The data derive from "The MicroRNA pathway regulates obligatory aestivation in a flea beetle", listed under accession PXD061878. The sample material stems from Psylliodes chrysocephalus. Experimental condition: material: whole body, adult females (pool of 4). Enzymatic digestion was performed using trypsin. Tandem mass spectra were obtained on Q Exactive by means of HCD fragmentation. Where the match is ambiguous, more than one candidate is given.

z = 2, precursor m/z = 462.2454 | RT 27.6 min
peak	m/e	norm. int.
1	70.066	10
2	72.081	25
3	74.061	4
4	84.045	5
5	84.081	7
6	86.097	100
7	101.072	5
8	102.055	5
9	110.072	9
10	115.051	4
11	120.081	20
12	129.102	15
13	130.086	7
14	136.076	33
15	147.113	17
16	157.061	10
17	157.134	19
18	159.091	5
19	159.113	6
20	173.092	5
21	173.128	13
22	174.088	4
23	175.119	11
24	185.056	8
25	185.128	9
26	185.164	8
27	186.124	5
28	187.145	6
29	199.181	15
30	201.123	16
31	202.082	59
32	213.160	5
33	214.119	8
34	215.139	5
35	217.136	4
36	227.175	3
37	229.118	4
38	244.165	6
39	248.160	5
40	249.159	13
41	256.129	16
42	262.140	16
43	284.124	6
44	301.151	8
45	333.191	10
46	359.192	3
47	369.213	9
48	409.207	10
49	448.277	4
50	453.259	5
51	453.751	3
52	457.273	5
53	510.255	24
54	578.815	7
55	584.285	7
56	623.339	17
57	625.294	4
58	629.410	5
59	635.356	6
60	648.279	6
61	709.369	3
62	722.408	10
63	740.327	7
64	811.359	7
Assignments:
147.11	y1
262.14	y2
409.21	y3
510.26	y4
623.34	y5
722.41	y6
202.08	b2
301.15	b3
129.10	y1-H2O
130.09	y1-NH3
185.06	b2-NH3
284.12	b3-NH3
174.09	a2
185.16	internal VL-CO
186.12	internal NV-CO
187.15	internal LT-CO
213.16	internal VL
214.12	internal NV
215.14	internal LT
72.08	immonium V
74.06	immonium T
84.08	immonium K-NH3
86.10	immonium L/I
120.08	immonium F
Hits:
#1 SNVLTFDK, very strong, 99%
Modifications: none | Theoretical neutral mass: 922.4760 Da | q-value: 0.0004 | Neutral mass: 922.476 Da | Stretches of unproven order: S1-N2